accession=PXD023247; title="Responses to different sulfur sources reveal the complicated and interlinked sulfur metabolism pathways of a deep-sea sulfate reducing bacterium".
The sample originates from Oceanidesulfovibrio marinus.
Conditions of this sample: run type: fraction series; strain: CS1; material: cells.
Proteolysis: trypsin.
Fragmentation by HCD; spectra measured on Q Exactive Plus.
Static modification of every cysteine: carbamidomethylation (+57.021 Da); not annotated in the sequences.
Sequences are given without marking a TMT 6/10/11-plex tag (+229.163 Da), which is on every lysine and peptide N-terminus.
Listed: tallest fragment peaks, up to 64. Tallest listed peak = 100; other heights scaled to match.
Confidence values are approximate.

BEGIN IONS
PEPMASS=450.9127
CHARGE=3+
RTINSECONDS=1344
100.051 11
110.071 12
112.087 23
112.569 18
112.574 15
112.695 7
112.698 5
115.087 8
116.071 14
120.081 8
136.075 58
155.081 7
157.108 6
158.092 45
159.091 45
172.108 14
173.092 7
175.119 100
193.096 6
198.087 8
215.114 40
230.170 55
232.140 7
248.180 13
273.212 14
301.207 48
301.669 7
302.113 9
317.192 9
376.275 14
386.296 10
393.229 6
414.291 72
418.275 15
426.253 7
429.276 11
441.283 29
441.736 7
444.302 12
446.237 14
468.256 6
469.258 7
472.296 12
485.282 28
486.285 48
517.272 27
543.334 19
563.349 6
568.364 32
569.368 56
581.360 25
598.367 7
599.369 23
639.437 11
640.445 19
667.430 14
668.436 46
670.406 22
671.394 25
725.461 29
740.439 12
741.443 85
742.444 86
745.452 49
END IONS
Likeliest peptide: EIAAGYAEAAR (0.99)
Molecular formula: C56[13C]4H96N15[15N]O19 | Theoretical neutral mass: 1349.7142 Da | Matched intensity: 27% | Neutral mass: 1349.716 Da | Stretches of unproven order: E1-I2, A4-G5
What each peak is: 112.087 immonium R-NH3, 136.075 immonium Y, 157.108 y1-H2O, 158.092 y1-NH3, 175.119 y1, 230.170 intact tag, 317.192 y3, 444.302 a2, 446.237 y4, 472.296 b2, 517.272 y5, 543.334 b3, 671.394 b5